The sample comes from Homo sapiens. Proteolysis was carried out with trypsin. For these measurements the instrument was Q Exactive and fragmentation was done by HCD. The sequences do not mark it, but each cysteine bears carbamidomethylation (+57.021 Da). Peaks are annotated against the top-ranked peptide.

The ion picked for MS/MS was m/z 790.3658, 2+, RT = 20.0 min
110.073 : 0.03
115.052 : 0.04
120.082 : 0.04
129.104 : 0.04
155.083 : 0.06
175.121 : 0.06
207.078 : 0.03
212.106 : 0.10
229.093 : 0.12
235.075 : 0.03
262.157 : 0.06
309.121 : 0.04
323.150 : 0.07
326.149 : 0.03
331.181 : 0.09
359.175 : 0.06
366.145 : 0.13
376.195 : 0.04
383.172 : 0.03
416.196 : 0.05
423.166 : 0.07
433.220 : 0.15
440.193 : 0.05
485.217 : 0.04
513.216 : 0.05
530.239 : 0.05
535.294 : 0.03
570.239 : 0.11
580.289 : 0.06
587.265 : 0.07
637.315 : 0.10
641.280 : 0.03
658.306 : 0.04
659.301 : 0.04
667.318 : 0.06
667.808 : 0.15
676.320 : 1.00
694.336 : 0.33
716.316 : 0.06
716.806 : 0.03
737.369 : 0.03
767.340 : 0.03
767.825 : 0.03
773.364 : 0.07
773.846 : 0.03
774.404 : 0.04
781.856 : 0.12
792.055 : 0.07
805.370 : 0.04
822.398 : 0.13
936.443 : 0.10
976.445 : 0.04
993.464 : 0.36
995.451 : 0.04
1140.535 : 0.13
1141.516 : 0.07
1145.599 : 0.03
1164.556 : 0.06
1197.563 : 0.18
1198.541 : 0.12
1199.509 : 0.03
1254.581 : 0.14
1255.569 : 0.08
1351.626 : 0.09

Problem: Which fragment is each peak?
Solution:
175.121: y1
262.157: y2
376.195: y3
433.220: y4
580.289: y5
637.315: y6
694.336: y7
822.398: y8
936.443: y9
993.464: y10
1140.535: y11
1197.563: y12
1254.581: y13
1351.626: y14
676.320: y14++
115.052: b2
229.093: b3
326.149: b4
383.172: b5
440.193: b6
587.265: b7
359.175: y3-NH3
416.196: y4-NH3
805.370: y8-NH3
976.445: y10-NH3
667.318: y14-H2O++
667.808: y14-NH3++
309.121: b4-NH3
366.145: b5-NH3
423.166: b6-NH3
570.239: b7-NH3
781.856: prec-NH3++
155.083: int(PG)
212.106: int(NP)
530.239: int(PGGFGN)
120.082: imm. F

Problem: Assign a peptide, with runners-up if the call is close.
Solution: GGNPGGFGNQGGFGNSR
ID confidence: near certain, 99%